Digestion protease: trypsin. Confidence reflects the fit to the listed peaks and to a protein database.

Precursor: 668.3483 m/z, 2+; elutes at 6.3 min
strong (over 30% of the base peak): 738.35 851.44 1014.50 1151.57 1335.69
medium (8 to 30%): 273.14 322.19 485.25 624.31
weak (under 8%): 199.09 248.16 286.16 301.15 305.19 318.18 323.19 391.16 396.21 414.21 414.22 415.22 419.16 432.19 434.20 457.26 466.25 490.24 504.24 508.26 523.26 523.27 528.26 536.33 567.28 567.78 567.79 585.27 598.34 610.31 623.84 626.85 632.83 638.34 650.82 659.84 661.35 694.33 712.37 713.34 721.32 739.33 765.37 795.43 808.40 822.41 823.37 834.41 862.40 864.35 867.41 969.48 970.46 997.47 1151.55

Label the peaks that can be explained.
466.25: y3
523.26: y4
624.31: y5
738.35: y6
851.44: y7
1014.50: y8
1151.55: y9
632.83: y10++
322.19: b3
485.25: b4
598.34: b5
712.37: b6
721.32: y6-NH3
834.41: y7-NH3
997.47: y8-NH3
567.28: y9-H2O++
567.78: y9-NH3++
795.43: b7-H2O
508.26: b9-H2O++
659.84: precursor-NH3++
1335.69: precursor

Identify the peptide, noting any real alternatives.
1. AIHYLNTGYQR	99%

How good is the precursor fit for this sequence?
Calc. m/z 668.3438, error +6.7 ppm.